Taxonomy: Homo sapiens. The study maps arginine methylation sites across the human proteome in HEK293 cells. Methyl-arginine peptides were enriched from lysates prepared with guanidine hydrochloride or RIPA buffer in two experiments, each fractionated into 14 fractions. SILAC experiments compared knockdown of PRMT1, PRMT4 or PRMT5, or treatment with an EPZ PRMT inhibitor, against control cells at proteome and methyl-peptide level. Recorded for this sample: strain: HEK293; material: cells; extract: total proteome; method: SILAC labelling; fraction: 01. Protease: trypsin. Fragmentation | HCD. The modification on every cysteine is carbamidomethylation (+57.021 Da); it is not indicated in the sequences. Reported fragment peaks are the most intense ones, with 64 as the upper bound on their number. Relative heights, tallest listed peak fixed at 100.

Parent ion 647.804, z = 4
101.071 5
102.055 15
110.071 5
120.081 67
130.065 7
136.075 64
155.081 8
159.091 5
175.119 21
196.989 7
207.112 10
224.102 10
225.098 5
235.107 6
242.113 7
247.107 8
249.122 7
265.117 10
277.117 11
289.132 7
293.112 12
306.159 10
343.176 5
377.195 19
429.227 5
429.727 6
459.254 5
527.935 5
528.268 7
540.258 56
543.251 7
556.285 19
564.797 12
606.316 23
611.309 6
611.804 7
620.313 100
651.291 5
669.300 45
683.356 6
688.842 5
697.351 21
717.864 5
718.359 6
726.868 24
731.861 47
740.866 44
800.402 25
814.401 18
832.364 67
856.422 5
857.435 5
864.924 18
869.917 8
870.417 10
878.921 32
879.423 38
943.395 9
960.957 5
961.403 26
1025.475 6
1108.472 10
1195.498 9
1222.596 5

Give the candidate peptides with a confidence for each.
EREQPPRFAQPGSFEYEYAMR (0.99)

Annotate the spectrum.
m/z 620.313: b10^2
m/z 120.081: imm. F
m/z 832.364: y6
m/z 136.075: imm. Y
m/z 540.258: y4
m/z 731.861: b13-H2O^2
m/z 669.300: y5
m/z 740.866: b13^2
m/z 879.423: b15^2 M+1
m/z 878.921: b15^2
m/z 961.403: y7
m/z 175.119: y1
m/z 697.351: b12^2
m/z 556.285: b9^2
m/z 377.195: y3
m/z 814.401: b14^2
m/z 102.055: a1
m/z 293.112: EY internal
m/z 277.117: FE internal
m/z 870.417: b15-H2O^2 M+1
m/z 1108.472: y8
m/z 224.102: PGS-H2O internal
m/z 265.117: EY-CO internal
m/z 306.159: y2
m/z 207.112: SF-CO internal
m/z 943.395: y7-H2O
m/z 1195.498: y9
m/z 869.917: b15-H2O^2
m/z 155.081: PG internal
m/z 611.804: b10-NH3^2
m/z 543.251: b4
m/z 242.113: PGS internal
m/z 289.132: y2-NH3
m/z 249.122: FE-CO internal
m/z 611.309: b10-H2O^2
m/z 235.107: SF internal
m/z 651.291: y5-H2O
m/z 688.842: b12-NH3^2
m/z 1222.596: b10-NH3
m/z 101.071: imm. Q

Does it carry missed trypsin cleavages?
Yes, 2; the enzyme did not cut after R2 and R7.

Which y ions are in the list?
y1, y2, y3, y4, y5, y6, y7, y8 and y9.

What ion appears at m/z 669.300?
The signal at m/z 669.300 is annotated y5: the last 5 residues (EYAMR), charge 1+.